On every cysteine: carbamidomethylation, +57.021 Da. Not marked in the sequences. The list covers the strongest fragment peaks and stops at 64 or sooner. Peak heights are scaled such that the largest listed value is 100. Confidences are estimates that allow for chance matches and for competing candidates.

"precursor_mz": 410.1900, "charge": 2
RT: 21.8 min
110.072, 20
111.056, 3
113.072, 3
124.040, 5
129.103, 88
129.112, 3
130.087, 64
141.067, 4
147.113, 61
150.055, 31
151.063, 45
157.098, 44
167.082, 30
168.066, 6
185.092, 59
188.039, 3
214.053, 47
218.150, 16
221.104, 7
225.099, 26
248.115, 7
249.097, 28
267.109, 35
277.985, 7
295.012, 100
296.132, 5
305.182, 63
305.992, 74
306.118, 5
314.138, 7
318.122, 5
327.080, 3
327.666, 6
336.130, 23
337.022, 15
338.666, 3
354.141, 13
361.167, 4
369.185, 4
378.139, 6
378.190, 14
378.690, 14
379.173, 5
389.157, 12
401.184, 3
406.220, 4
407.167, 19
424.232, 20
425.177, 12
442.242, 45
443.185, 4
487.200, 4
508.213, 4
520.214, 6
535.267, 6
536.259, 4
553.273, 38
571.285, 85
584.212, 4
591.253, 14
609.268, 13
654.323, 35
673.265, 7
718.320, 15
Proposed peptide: TM[Oxidation]EHSAK (0.90)
Modifications: oxidation on M2
Formula: C32H54N10O13S
Calculated monoisotopic mass: 818.3593 Da
Error: +7.5 ppm
Protein match: Succinyl-CoA:3-ketoacid coenzyme A transferase 1, mitochondrial (OXCT1, P55809)
Protein positions: 440-446
Taxon: Homo sapiens
Order not fixed by the main ion series: none
Interpreted peaks: 110.072: imm(H) | 129.103: y1-H2O | 130.087: y1-NH3 | 147.113: y1 | 185.092: b2-CH4SO | 218.150: y2 | 249.097: b4-H2O²⁺ | 305.182: y3 | 314.138: b3-CH4SO | 336.130: int(EHS-H2O) | 354.141: int(EHS) | 378.190: precursor-CH4SO²⁺ | 401.184: precursor-H2O²⁺ | 424.232: y4-H2O | 425.177: int(EHSA) | 442.242: y4 | 553.273: y5-H2O | 571.285: y5 | 584.212: b5-H2O | 609.268: b6-CH4SO | 654.323: y6-CH4SO | 673.265: b6 | 718.320: y6

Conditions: Species sampled: Homo sapiens. Dissociation method: HCD.